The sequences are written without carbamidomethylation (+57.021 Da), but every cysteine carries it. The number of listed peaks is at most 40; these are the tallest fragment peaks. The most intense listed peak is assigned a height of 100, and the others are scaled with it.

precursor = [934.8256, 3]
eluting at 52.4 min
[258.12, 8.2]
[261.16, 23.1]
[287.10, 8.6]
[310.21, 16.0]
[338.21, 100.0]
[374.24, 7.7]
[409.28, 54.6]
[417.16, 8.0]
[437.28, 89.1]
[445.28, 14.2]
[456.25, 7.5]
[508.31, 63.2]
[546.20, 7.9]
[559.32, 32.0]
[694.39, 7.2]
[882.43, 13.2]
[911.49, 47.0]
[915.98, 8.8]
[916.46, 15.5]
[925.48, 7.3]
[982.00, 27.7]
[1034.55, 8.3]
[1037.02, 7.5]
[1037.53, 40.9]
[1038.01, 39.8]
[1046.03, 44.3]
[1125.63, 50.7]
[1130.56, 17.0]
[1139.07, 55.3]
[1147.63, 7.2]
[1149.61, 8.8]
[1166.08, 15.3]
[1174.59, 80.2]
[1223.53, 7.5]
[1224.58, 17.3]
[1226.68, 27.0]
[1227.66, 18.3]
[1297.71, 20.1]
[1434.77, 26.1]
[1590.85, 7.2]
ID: QLLVAWQDQEGVHATPENLINALNK selected as M+1 - 90%
Calculated mass: 2800.4508 Da | Cleavages seen: 13 of 24 | Taxon: Homo sapiens | Neutral mass: 2801.455 Da (M+1 peak) | Stretches of unproven order: Q1-V4, D8-E10, G11-V12, P16-I20, N24-K25
Fragment matches: 261.16 [y2], 374.24 [y3], 445.28 [y4], 559.32 [y5], 1125.63 [y10], 1226.68 [y11], 1297.71 [y12], 1434.77 [y13], 1590.85 [y15], 982.00 [y18(2+)], 1046.03 [y19(2+)], 1139.07 [y20(2+)], 1174.59 [y21(2+)], 915.98 [y17-NH3(2+)], 1037.02 [y19-H2O(2+)], 1037.53 [y19-NH3(2+)], 1130.56 [y20-NH3(2+)], 1166.08 [y21-NH3(2+)], 338.21 [b3-NH3], 437.28 [b4-NH3], 508.31 [b5-NH3], 694.39 [b6-NH3], 258.12 [AW internal]

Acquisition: The analysed material came from Homo sapiens. Experimental condition: run type: fraction series; strain: MHCC97H; material: cells; health: hepatocellular carcinoma; method: Q Exactive, data-dependent LC-MS/MS; fraction: fraction 14. The technique used to fragment the peptides was HCD.